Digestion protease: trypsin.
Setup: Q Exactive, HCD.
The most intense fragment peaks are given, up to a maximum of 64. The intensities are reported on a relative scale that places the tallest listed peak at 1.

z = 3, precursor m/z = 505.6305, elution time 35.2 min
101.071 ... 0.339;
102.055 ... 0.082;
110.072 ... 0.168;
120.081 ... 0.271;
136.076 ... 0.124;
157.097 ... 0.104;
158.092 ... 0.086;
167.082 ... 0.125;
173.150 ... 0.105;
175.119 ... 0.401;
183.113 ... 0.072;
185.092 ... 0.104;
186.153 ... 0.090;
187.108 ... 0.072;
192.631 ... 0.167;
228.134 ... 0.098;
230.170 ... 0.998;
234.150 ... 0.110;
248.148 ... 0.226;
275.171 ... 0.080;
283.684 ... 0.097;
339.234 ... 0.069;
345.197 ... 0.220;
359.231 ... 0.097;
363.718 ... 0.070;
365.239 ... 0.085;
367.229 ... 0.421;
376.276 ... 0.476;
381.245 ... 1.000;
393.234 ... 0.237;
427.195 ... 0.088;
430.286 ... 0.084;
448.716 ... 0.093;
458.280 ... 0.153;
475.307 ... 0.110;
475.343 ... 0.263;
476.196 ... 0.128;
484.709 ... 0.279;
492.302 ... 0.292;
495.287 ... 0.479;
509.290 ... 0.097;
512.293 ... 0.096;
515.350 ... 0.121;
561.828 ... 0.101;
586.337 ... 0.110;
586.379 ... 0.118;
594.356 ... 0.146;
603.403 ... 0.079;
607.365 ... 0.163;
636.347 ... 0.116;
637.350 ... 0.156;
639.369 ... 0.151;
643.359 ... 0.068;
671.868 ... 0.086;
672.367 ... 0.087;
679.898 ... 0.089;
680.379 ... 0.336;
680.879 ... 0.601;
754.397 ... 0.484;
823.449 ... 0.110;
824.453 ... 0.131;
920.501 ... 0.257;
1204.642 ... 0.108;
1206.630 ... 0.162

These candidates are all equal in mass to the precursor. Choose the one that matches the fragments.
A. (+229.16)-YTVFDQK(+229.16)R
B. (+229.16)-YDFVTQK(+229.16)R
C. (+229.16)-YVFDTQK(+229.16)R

Candidate C, (+229.16)-YVFDTQK(+229.16)R. b and y ions with a match: 3 for A, 5 for B and 8 for C.

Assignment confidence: 95%
Annotation:
- y_1, 175.119
- y_4++, 381.245
- y_6++, 512.293
- y_7++, 561.828
- b_1, 393.234
- b_2, 492.302
- b_3, 639.369
- b_4, 754.397
- y_1-NH3, 158.092
- y_2-NH3, 515.350
- a_1, 365.239
- Q immonium, 101.071
- F immonium, 120.081
- Y immonium, 136.076
- whole tag, 230.170